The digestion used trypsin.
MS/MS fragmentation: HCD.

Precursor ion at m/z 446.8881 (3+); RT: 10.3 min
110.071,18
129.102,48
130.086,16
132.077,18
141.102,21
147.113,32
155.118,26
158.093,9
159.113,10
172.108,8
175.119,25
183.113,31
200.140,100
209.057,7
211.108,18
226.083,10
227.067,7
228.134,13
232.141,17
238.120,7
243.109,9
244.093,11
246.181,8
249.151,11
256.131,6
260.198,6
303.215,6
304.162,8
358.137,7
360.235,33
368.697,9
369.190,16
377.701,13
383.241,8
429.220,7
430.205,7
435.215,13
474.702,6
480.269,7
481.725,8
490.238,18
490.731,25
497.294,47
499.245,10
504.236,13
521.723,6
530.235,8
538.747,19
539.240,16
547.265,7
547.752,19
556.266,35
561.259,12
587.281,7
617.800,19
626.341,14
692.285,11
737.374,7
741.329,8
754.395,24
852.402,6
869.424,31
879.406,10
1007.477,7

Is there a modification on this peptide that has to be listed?
The answer is yes: deamidation on Q7.

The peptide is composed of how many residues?
11 residues.

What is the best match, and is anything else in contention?
#1 NLNQDQQ[Deamidated]HGRK	95%

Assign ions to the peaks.
147.113 y1; 303.215 y2; 360.235 y3; 497.294 y4; 249.151 y4^2+; 626.341 y5; 754.395 y6; 377.701 y6^2+; 869.424 y7; 435.215 y7^2+; 499.245 y8^2+; 556.266 y9^2+; 228.134 b2; 129.102 y1-H2O; 130.086 y1-NH3; 172.108 y3-NH3^2+; 480.269 y4-NH3; 737.374 y6-NH3; 369.190 y6-NH3^2+; 852.402 y7-NH3; 490.238 y8-H2O^2+; 490.731 y8-NH3^2+; 547.265 y9-H2O^2+; 547.752 y9-NH3^2+; 211.108 b2-NH3; 200.140 a2; 243.109 int. NQ; 244.093 int. QD; 358.137 int. NQD; 110.071 Imm-H